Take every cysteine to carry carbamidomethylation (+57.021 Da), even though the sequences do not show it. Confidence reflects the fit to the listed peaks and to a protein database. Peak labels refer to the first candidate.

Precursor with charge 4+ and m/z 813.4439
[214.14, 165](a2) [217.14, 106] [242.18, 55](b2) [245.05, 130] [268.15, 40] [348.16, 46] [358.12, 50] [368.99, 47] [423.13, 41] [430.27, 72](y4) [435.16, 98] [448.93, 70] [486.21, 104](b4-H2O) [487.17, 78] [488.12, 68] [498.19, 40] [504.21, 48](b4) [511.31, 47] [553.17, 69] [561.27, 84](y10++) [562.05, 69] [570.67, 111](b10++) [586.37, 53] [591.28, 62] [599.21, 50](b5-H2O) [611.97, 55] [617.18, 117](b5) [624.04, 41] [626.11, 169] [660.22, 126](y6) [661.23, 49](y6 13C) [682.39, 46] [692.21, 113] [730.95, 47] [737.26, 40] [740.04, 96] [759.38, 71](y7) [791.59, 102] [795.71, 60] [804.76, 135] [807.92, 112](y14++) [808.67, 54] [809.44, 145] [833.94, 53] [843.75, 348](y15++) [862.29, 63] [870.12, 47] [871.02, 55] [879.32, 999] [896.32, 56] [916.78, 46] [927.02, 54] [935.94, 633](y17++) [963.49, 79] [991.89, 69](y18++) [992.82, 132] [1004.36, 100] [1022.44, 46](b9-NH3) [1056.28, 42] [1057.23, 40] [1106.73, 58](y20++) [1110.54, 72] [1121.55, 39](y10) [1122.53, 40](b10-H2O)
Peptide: QIFDIHGLDTQIIAASIRHPQHVTEAALR
Certainty: very high, 99%
Mods: none
Molecular formula: C144H232N44O42
Precursor error: +2.9 ppm
Bonds covered: 13 of 28
Protein: Transaldolase (tal, P19669)
Taxon: Bacillus subtilis

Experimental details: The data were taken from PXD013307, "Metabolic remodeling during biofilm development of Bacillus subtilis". Material from Bacillus subtilis subsp. subtilis NCIB 3610 = ATCC 6051 = DSM 10 was analysed. Conditions of this sample: strain: NCIB 3610; material: pellicle biofilm cells; time: 28 h. Proteins were cut into peptides with trypsin. The method of fragmentation was HCD. The fragment scans are low resolution (about ±0.5 m/z).